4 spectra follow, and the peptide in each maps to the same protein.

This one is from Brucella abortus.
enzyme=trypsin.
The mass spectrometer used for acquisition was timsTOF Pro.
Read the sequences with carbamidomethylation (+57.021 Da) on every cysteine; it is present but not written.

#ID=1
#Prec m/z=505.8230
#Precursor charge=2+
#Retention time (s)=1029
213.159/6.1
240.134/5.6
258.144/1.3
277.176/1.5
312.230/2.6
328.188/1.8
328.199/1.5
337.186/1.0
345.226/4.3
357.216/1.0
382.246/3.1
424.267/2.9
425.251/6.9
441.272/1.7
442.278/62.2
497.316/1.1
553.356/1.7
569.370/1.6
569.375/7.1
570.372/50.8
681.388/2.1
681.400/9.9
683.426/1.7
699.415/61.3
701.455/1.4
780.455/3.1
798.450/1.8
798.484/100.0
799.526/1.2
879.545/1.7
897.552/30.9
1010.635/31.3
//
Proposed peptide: IVVEKPIGR
Certainty: 99%
Runners-up: none close
Identified fragments: 213.159 -> b2, 240.134 -> internal EK-H2O, 258.144 -> internal EK, 277.176 -> y5-NH3^2, 312.230 -> b3, 328.188 -> internal VVE, 328.199 -> y3-NH3, 345.226 -> y3, 357.216 -> internal VEK, 424.267 -> y4-H2O, 425.251 -> y4-NH3, 441.272 -> b4, 442.278 -> y4, 569.370 -> b5, 570.372 -> y5, 681.400 -> y6-H2O, 699.415 -> y6, 798.484 -> y7, 879.545 -> y8-H2O, 897.552 -> y8, 1010.635 -> prec

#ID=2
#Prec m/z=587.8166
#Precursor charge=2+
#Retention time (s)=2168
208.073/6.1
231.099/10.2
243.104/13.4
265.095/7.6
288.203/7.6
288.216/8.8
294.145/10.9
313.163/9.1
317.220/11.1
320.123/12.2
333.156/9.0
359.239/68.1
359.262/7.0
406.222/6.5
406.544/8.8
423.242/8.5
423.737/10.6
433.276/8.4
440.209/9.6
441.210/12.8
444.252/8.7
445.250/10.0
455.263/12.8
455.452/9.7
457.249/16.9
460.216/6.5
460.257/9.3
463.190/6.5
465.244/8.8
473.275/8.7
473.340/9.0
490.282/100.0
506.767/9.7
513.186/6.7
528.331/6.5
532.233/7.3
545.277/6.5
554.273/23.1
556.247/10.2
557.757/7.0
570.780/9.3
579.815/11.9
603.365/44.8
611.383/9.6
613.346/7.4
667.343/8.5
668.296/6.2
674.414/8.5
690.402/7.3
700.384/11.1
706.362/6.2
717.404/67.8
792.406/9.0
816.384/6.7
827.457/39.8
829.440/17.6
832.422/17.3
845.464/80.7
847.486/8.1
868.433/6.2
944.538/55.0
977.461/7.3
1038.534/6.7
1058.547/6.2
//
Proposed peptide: ETVQNLMALR
Certainty: 99%
Runners-up: none close
Identified fragments: 231.099 -> b2, 288.203 -> y2, 359.239 -> y3, 423.242 -> y7^2, 440.209 -> b4-H2O, 455.263 -> internal VQNL, 490.282 -> y4, 603.365 -> y5, 667.343 -> b6-H2O, 700.384 -> y6-NH3, 717.404 -> y6, 816.384 -> b7, 845.464 -> y7, 944.538 -> y8

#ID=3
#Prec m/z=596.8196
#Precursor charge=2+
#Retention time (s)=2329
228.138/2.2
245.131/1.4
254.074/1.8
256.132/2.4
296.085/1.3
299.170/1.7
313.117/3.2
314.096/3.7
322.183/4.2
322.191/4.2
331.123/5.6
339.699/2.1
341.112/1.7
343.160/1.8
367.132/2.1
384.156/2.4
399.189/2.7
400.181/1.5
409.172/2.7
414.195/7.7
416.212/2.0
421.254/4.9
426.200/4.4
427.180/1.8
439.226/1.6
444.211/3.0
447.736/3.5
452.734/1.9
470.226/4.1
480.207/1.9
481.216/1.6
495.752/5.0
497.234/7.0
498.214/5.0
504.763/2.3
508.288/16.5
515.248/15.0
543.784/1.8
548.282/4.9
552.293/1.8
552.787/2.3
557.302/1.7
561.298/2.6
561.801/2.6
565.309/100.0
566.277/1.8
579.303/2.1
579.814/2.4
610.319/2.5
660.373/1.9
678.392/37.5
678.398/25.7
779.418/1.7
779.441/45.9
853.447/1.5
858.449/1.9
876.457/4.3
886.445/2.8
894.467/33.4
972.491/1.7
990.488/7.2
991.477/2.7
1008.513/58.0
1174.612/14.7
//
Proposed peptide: ALNDTLGSVFR
Certainty: 99%
Runners-up: none close
Identified fragments: 299.170 -> b3, 322.191 -> y2, 331.123 -> internal NDT, 339.699 -> y6^2, 343.160 -> internal LND, 414.195 -> b4, 421.254 -> y3, 439.226 -> y8-NH3^2, 444.211 -> internal LNDT, 447.736 -> y8^2, 495.752 -> y9-H2O^2, 497.234 -> b5-H2O, 498.214 -> b5-NH3, 504.763 -> y9^2, 508.288 -> y4, 515.248 -> b5, 548.282 -> y5-NH3, 552.293 -> y10-H2O^2, 552.787 -> y10-NH3^2, 561.298 -> y10^2, 561.801 -> y10^2 13C, 565.309 -> y5, 610.319 -> b6-H2O, 660.373 -> y6-H2O, 678.392 -> y6, 779.441 -> y7, 853.447 -> b9-H2O, 876.457 -> y8-H2O, 894.467 -> y8, 990.488 -> y9-H2O, 991.477 -> y9-NH3, 1008.513 -> y9

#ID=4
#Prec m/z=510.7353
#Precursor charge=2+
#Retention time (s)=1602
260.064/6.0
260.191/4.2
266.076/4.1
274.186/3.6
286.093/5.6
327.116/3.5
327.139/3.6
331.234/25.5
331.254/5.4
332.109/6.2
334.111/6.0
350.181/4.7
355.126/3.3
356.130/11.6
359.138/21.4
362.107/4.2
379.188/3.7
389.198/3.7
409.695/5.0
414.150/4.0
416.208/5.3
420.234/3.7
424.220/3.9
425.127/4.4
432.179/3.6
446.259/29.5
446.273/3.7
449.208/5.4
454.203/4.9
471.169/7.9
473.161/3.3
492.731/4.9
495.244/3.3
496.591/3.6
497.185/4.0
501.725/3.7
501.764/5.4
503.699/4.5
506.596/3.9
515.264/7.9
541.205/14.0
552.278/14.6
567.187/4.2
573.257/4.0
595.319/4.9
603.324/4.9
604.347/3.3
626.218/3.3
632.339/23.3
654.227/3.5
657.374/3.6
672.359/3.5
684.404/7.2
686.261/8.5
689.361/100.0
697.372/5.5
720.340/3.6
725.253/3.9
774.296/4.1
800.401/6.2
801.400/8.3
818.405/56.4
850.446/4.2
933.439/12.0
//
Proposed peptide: SDEGWDALK
Certainty: 99%
Runners-up: none close
Identified fragments: 331.234 -> y3, 332.109 -> b3, 359.138 -> internal GWD, 446.259 -> y4, 501.725 -> prec-H2O^2, 632.339 -> y5, 689.361 -> y6, 800.401 -> y7-H2O, 818.405 -> y7, 933.439 -> y8

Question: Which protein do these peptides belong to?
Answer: Glucose-6-phosphate 1-dehydrogenase (zwf, Q578Q7).

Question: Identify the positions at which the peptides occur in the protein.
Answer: SDEGWDALK (97-105), IVVEKPIGR (146-154), ALNDTLGSVFR (161-171), ETVQNLMALR (185-194).

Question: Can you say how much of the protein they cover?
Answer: 8% (39 of 491 residues).